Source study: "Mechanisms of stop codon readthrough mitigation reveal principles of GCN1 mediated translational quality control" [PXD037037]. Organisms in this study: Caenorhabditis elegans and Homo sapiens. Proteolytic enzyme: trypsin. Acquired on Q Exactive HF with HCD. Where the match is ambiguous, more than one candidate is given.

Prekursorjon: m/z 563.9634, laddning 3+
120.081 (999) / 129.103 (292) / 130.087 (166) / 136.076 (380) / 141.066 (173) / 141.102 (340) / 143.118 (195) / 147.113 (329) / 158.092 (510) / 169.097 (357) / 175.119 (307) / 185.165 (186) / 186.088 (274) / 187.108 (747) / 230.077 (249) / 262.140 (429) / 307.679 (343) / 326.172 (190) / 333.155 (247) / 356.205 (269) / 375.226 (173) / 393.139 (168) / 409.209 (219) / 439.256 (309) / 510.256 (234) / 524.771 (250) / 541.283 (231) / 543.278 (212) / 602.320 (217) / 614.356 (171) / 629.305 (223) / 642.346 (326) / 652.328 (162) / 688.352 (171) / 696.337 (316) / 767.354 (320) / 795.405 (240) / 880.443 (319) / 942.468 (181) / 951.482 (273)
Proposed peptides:
- GLK[+58.0055]EGVPALDNYLDK - 70%
- something unlisted - 30%
Measured neutral mass: 1688.868 Da
Ions assigned: {"y1-H2O+": 129.103, "y1-NH3+": 130.087, "imm. Y": 136.076, "a2+": 143.118, "y1+": 147.113, "y2+": 262.140, "y3+": 375.226, "internal DNY": 393.139, "y9++": 524.771, "b5+": 543.278, "a6+": 614.356, "b6+": 642.346, "y5+": 652.328, "y6+": 767.354, "y7+": 880.443, "y8+": 951.482}